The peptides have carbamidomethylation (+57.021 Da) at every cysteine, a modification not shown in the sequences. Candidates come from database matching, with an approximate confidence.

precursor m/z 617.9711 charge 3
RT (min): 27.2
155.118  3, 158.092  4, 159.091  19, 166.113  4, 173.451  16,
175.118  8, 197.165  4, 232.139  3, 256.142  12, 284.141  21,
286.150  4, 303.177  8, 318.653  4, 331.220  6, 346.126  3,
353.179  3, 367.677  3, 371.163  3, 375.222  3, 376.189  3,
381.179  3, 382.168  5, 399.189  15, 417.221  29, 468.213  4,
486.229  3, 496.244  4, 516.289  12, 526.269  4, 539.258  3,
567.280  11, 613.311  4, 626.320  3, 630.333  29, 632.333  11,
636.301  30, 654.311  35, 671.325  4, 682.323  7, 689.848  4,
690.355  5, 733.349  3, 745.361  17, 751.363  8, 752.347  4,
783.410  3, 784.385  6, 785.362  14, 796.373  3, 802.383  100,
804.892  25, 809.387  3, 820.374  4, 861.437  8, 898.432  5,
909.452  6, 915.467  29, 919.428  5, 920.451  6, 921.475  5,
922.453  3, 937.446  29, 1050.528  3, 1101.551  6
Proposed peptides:
1. (+26)-KEDPASPWLGDNVNAGR (strong)
Mods: an acetaldehyde adduct on the N-terminus; Calculated mass: 1850.8911 Da; Error: +0.2 ppm; Intensity explained: 73%; Bonds covered: 15 of 16; Protein match: Major outer membrane protein (HMPREF0397_1003, D5RCR8); Protein positions: 77-93
Assignments: 175.12 is y1 | 232.14 is y2 | 303.18 is y3 | 417.22 is y4 | 516.29 is y5 | 630.33 is y6 | 745.36 is y7 | 802.38 is y8 | 915.47 is y9 | 1101.55 is y10 | 155.12 is b1 | 399.19 is b3 | 496.24 is b4 | 567.28 is b5 | 284.14 is b5^2+ | 654.31 is b6 | 751.36 is b7 | 376.19 is b7^2+ | 937.45 is b8 | 1050.53 is b9 | 158.09 is y1-NH3 | 286.15 is y3-NH3 | 613.31 is y6-NH3 | 785.36 is y8-NH3 | 898.43 is y9-NH3 | 381.18 is b3-H2O | 636.30 is b6-H2O | 318.65 is b6-H2O^2+ | 733.35 is b7-H2O | 367.68 is b7-NH3^2+ | 919.43 is b8-H2O | 626.32 is a6 | 909.45 is a8 | 159.09 is imm W

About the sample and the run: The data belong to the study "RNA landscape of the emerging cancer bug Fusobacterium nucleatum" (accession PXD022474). The sample derives from Fusobacterium nucleatum subsp. nucleatum ATCC 23726. Recorded for this sample: strain: ATCC 23726. enzyme=trypsin. The instrument was Orbitrap Fusion, and the fragmentation method was HCD.